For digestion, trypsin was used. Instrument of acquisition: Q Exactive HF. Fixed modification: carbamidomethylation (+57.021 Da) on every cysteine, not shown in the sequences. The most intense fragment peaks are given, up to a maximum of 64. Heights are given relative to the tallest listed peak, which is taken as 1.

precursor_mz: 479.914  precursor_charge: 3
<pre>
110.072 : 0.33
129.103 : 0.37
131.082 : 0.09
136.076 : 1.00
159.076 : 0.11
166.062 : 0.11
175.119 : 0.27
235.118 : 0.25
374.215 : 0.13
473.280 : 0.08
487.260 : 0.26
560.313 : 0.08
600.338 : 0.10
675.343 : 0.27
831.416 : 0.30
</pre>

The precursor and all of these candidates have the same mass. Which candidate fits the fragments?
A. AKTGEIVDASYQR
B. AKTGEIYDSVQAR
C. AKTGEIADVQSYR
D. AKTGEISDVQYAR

Option B: AKTGEIYDSVQAR.

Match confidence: strong, 90%
Identified fragments:
m/z 131.082: TG-CO internal
m/z 136.076: imm(Y)
m/z 159.076: TG internal
m/z 175.119: y1+
m/z 374.215: y3+
m/z 473.280: y4+
m/z 487.260: b5+
m/z 560.313: y5+
m/z 600.338: b6+
m/z 675.343: y6+